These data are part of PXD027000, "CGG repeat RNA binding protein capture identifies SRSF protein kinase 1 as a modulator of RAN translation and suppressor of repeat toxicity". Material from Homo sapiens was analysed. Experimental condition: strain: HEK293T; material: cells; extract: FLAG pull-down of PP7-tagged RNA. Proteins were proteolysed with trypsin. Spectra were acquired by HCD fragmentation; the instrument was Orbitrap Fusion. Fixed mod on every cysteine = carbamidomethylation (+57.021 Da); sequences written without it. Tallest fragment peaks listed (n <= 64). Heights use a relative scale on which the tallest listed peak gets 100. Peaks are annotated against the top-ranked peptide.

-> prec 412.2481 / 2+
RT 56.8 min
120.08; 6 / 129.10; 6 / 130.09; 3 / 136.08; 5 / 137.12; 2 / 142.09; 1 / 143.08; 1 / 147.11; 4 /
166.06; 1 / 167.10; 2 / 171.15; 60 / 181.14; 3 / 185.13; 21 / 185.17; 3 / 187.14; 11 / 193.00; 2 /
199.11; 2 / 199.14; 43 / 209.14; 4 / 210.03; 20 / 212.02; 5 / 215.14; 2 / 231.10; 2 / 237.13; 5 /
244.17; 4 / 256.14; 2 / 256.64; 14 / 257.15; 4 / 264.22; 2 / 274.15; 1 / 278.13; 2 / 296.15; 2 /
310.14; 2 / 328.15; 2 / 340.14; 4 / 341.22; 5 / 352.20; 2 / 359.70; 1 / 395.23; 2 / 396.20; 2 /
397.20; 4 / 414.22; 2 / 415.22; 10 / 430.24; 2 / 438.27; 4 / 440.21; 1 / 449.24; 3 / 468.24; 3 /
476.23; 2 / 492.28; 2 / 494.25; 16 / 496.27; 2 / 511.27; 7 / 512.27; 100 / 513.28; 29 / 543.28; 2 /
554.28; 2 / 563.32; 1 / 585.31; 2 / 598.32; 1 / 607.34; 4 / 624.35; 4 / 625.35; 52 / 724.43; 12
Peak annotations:
185.13,y1
415.22,y3
512.27,y4
256.64,y4(2+)
625.35,y5
724.43,y6
199.14,b2
171.15,a2
231.10,internal-TE
310.14,internal-PTE-H2O
328.15,internal-PTE
Proposed peptide: VVIPTER(+10)
Chance of being right: 98%
Calculated monoisotopic mass: 822.4839 Da
Mass error: -2.7 ppm
Intensity explained: 60%
Bond coverage: 5 of 6
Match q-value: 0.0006
Observed mass: 822.482 Da